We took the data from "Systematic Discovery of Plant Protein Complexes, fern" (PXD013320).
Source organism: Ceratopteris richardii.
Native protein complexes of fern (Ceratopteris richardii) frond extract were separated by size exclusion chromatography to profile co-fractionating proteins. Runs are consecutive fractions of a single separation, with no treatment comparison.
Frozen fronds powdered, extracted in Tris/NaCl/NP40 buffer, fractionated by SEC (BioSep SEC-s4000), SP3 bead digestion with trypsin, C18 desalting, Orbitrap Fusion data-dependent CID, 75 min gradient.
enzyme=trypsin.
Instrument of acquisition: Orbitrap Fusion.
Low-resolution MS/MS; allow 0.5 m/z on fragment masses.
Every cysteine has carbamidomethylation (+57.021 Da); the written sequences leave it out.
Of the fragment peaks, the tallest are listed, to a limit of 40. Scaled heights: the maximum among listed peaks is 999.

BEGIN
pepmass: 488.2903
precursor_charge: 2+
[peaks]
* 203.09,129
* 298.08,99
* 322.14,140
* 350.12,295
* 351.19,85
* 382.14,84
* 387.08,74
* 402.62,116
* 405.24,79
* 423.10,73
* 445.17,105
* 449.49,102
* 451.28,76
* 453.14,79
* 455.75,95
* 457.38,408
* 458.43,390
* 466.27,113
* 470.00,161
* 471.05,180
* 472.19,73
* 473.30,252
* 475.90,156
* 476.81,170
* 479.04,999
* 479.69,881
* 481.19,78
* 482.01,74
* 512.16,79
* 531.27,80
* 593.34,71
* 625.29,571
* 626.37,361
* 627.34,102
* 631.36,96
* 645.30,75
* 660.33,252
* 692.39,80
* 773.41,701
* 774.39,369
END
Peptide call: TTLESLLAK
How sure: highly likely
Other candidates: none in contention
Elemental formula: C43H78N10O15
Intensity explained: 34%
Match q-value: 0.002
Precursor neutral mass: 974.566 Da
Order not fixed by the main ion series: S5-L6, L7-K9
Annotated peaks: b2 203.09 | b3-H2O 298.08 | y7++ 387.08 | b4 445.17 | precursor-H2O++ 479.04 | y5 531.27 | b6 645.30 | y6 660.33 | y7 773.41 | y7 isotope 774.39